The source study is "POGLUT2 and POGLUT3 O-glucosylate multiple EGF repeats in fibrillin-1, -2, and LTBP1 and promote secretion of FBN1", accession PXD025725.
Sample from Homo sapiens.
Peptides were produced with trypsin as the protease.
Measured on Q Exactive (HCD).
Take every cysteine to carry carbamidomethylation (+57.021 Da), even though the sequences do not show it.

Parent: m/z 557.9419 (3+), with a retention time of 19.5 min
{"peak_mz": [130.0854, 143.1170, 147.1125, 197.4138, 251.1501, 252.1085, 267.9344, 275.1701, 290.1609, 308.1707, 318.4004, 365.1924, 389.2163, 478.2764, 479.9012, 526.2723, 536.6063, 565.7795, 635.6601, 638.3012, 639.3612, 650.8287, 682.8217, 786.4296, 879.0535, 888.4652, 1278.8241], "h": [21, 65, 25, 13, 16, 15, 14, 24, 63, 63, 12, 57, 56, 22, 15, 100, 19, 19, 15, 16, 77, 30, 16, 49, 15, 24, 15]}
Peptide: GLHGICM(ox)TFLHNAGK
Probability: 99%
Molecular formula: C72H114N22O20S2
Calculated monoisotopic mass: 1670.8021 Da
Error: +1.0 ppm
Share of listed intensity explained: 84%
Source protein: Stanniocalcin-2 (STC2, O76061)
Location: 80-94
Taxon: Homo sapiens
Measured neutral mass: 1670.804 Da
Order not shown by the fragments: G1-H3, M7-T8, A13-G14
Peak annotations:
526.2723	y5
639.3612	y6
143.1170	a2
290.1609	b3-H2O
308.1707	b3
365.1924	b4
389.2163	y4
786.4296	y7
650.8287	y12-CH4SO²⁺
147.1125	y1
275.1701	y3
478.2764	b5
130.0854	y1-NH3
536.6063	parent-CH4SO³⁺
251.1501	internal-LH
638.3012	b6
682.8217	y12²⁺
252.1085	internal-HN